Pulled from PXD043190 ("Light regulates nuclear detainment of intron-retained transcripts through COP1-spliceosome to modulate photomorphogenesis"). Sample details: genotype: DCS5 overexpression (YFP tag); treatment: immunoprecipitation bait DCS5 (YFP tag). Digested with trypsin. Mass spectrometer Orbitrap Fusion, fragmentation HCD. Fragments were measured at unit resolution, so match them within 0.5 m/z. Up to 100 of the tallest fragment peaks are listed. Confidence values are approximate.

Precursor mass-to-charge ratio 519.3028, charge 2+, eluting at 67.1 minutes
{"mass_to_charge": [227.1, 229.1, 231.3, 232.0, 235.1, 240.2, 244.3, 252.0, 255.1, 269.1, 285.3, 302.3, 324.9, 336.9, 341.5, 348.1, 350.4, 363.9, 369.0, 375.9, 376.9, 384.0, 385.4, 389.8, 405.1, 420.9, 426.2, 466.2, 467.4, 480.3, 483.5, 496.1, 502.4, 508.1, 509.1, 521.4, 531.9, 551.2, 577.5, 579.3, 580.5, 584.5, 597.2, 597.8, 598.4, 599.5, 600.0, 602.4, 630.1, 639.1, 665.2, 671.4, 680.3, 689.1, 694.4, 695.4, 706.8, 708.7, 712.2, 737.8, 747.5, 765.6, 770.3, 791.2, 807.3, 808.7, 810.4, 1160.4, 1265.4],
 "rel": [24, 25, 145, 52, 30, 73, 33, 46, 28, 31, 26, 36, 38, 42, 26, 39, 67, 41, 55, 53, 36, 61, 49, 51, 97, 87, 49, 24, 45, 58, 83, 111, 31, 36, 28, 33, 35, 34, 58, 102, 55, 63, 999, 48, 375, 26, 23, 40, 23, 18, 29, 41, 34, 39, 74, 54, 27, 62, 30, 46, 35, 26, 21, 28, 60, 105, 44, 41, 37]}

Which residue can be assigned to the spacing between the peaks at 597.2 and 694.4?
The residue mass of proline (P) is 97.1, which matches the gap of 97.2.

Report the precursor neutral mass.
Take the m/z, subtract 1.00728, multiply what remains by 2, and you get 1036.591 Da.

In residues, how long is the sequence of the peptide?
The peptide has 10 residues.

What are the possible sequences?
TPNAVNPLVL
Probability: 95%
Close rivals: none

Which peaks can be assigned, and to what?
y2+: 231.3
a3+: 285.3
b5-NH3+: 466.2
b5+: 483.5
b6-H2O+: 579.3
b6+: 597.2
b7+: 694.4
b8+: 807.3